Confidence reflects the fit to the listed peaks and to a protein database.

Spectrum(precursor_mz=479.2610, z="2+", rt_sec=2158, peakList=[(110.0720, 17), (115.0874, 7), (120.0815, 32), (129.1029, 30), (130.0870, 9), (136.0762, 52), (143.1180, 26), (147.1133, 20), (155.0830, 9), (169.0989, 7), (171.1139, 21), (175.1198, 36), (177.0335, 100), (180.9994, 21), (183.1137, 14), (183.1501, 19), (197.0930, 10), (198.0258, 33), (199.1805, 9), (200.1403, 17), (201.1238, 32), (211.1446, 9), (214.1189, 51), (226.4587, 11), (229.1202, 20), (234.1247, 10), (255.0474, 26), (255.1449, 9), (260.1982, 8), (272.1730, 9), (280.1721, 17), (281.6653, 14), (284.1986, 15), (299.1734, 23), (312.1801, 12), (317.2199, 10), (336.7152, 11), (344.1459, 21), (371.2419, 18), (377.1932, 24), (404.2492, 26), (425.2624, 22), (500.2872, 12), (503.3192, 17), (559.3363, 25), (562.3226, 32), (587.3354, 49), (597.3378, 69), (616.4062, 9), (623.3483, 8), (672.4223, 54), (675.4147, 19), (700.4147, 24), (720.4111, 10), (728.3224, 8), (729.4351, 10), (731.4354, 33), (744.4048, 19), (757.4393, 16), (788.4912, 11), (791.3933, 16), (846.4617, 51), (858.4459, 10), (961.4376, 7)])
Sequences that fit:
1. VNFPEVPR - confident
PTMs: none
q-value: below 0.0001
Fragment assignments:
| m/z | ion |
|---|---|
| 120.0815 | imm. F |
| 175.1198 | y1+ |
| 197.0930 | b2-NH3+ |
| 214.1189 | b2+ |
| 255.1449 | y2-NH3+ |
| 272.1730 | y2+ |
| 299.1734 | y5++ |
| 371.2419 | y3+ |
| 500.2872 | y4+ |
| 597.3378 | y5+ |
| 744.4048 | y6+ |
| 858.4459 | y7+ |

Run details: Digestion protease: trypsin. For these spectra the fragmentation method was HCD.